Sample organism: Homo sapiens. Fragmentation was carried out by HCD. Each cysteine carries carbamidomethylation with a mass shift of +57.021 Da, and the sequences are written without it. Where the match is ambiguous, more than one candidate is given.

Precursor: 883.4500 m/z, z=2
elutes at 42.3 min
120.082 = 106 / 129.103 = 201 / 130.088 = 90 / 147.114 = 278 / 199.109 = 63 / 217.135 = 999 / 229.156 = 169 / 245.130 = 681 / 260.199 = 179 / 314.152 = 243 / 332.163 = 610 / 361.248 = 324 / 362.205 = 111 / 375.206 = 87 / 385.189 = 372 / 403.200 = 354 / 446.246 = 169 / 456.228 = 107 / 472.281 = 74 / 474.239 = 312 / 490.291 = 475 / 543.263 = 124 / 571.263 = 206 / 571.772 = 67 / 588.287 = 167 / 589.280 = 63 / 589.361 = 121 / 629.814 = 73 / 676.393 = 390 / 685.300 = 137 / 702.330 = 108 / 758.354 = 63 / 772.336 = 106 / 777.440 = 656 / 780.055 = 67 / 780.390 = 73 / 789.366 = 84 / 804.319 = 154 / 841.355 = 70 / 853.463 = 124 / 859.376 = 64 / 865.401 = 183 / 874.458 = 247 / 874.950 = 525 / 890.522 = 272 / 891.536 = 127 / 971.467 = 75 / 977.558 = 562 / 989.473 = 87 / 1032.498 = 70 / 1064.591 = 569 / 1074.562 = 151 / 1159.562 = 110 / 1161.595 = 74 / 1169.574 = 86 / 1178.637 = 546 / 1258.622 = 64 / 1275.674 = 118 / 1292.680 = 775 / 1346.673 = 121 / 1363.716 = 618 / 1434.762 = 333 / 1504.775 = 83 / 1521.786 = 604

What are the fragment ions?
[(120.082, "F immonium"), (129.103, "y1-H2O"), (130.088, "y1-NH3"), (147.114, "y1"), (217.135, "a2"), (245.130, "b2"), (260.199, "y2"), (314.152, "b3-H2O"), (332.163, "b3"), (361.248, "y3"), (375.206, "a4"), (385.189, "b4-H2O"), (403.200, "b4"), (446.246, "a5"), (456.228, "b5-H2O"), (472.281, "y4-H2O"), (474.239, "b5"), (490.291, "y4"), (588.287, "b6"), (589.361, "y5"), (676.393, "y6"), (685.300, "b7-NH3"), (702.330, "b7"), (772.336, "b8-NH3"), (777.440, "y7"), (874.458, "precursor-H2O++"), (874.950, "precursor-NH3++"), (890.522, "y8"), (971.467, "b10-H2O"), (977.558, "y9"), (989.473, "b10"), (1064.591, "y10"), (1178.637, "y11"), (1258.622, "b13-H2O"), (1292.680, "y12"), (1363.716, "y13"), (1434.762, "y14"), (1521.786, "y15")]

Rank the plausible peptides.
PFSAANNSSITSVETLK (prob. 90%)

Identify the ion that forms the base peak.
Assignment for m/z 217.135: a2, i.e. the first 2 residues (PF), charge 1+, minus CO.

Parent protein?
Epidermal growth factor receptor substrate 15 (EPS15, P42566), residues 673 to 689.